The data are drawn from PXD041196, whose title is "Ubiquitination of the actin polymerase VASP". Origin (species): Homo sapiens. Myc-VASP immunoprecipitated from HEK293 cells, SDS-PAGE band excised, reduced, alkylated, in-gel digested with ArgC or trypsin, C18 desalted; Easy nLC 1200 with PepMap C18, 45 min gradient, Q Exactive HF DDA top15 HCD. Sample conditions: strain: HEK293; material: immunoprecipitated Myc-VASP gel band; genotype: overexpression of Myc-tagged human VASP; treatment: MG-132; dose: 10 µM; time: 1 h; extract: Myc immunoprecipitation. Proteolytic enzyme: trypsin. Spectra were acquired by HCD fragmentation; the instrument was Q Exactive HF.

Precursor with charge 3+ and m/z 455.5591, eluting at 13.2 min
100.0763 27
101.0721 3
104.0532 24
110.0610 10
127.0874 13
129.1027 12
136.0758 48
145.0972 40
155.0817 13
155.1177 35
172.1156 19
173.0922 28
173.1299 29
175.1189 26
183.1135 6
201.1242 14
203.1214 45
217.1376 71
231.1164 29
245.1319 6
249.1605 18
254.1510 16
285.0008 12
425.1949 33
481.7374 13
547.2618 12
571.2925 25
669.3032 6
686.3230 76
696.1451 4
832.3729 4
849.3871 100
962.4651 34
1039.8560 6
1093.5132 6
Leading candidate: ATVMLYDD(-18.01)GNKR (confidence 0.85)
Molecular formula: C58H93N17O19S
Precursor error: +0.0 ppm
Taxon: Homo sapiens
Residues the ladder does not order: A1-T2, D8-K11
Interpreted peaks:
- y7, 849.39
- y6, 686.32
- int(ML-CO), 217.14
- immonium Y, 136.08
- int(VM-CO), 203.12
- a2, 145.10
- y8, 962.47
- y7++, 425.19
- int(VM), 231.12
- int(TV-CO), 173.13
- b2, 173.09
- y1, 175.12
- y5, 571.29
- immonium M, 104.05
- b3-H2O, 254.15
- int(TV), 201.12
- y8++, 481.74
- b2-H2O, 155.08
- y9++, 547.26
- int(TV-H2O), 183.11
- int(ML), 245.13
- y6-NH3, 669.30
- y9, 1093.51
- y7-NH3, 832.37